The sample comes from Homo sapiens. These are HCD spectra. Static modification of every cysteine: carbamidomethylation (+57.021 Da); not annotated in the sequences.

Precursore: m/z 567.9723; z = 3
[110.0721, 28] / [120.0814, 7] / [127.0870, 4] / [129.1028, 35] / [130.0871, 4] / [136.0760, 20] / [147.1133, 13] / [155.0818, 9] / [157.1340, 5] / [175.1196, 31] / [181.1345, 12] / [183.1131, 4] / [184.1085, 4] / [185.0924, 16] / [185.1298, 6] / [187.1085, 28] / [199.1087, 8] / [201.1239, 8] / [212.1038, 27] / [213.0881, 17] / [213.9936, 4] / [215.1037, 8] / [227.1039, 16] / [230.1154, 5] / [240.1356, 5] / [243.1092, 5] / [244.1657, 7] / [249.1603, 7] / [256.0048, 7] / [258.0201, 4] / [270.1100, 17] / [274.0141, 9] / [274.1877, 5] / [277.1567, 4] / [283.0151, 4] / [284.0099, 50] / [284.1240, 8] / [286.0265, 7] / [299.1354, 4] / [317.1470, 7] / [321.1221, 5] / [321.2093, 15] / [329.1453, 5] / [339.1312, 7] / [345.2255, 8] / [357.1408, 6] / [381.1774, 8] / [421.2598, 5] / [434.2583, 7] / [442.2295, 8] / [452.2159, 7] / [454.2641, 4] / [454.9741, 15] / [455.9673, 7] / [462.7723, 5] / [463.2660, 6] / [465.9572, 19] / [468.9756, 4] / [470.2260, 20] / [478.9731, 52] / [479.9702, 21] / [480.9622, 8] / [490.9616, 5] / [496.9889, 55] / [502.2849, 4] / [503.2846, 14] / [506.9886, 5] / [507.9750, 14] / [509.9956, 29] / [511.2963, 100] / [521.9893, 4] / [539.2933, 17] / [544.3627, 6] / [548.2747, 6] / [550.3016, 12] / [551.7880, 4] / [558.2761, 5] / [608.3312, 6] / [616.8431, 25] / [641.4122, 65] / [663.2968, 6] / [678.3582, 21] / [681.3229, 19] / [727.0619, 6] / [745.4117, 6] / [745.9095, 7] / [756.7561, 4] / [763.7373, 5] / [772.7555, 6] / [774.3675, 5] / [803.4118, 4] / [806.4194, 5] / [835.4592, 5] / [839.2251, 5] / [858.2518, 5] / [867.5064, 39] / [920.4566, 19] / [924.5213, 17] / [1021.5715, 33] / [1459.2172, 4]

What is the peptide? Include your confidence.
PDGSLPNPGPEPAKGLR (99%)

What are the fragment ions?
175.1196,y1
345.2255,y3
544.3627,y5
641.4122,y6
321.2093,y6 2+
867.5064,y8
434.2583,y8 2+
924.5213,y9
462.7723,y9 2+
511.2963,y10 2+
616.8431,y12 2+
745.4117,y15 2+
213.0881,b2
270.1100,b3
357.1408,b4
470.2260,b5
681.3229,b7
502.2849,y10-H2O 2+
608.3312,y12-NH3 2+
339.1312,b4-H2O
452.2159,b5-H2O
185.0924,a2
329.1453,a4
442.2295,a5
284.1240,internal-GPE
381.1774,internal-PGPE
745.9095,y15 2+ isotope

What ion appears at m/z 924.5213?
It is y9 at m/z 924.5213: the last 9 residues (GPEPAKGLR), charge 1+.

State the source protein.
Class A basic helix-loop-helix protein 15 (BHLHA15, Q7RTS1), residues 26 to 42.

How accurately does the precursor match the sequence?
The expected m/z is 567.9688, making the error +6.2 ppm.